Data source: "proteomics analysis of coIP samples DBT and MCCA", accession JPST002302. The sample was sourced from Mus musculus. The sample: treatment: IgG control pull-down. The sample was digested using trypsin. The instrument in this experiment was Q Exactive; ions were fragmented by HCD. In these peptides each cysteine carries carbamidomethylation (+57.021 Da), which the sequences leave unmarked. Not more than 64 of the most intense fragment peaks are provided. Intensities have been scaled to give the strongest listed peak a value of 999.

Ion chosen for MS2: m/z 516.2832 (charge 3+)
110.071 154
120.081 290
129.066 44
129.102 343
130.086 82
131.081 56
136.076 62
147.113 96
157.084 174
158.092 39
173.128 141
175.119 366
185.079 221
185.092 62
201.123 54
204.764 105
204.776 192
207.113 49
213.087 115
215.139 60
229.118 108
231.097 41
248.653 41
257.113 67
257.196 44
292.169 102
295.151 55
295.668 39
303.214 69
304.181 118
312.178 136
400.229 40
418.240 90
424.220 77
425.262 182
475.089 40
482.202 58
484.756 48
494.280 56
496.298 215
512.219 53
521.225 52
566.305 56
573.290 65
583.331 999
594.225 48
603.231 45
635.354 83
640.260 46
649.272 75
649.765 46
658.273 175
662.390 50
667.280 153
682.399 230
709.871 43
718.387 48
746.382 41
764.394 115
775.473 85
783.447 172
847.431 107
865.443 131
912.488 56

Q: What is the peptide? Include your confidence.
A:
  KKGSSFQ(+0.98)TVSALHR [0.99]

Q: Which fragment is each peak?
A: y5 583.33, y1 175.12, b2^2 129.10, imm F 120.08, y6 682.40, y4 496.30, y3 425.26, y7 783.45, imm H 110.07, internal-TV-CO 173.13, y2 312.18, b8 865.44, b7 764.39, internal-Q(+0.98)T-H2O 213.09, b8-H2O 847.43, y5^2 292.17, b6 635.35, b8-H2O^2 424.22, y5-NH3 566.31, y8 912.49, y2-NH3 295.15, internal-TV 201.12, b2 257.20, y13^2 709.87, y4^2 248.65, b7-H2O 746.38, internal-Q(+0.98)T 231.10, y1-NH3 158.09

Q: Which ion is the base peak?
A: The peak at m/z 583.331 is assigned to y5, which represents the last 5 residues (SALHR), charge 1+.

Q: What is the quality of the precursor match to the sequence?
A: By calculation the m/z is 516.2827, which means an error of +0.9 ppm.

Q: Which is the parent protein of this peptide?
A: Myosin-6 (Myh6, Q02566), residues 641 to 654 (other genes whose proteins hold it: 1).

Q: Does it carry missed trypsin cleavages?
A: Missed after K1 and K2; count 2.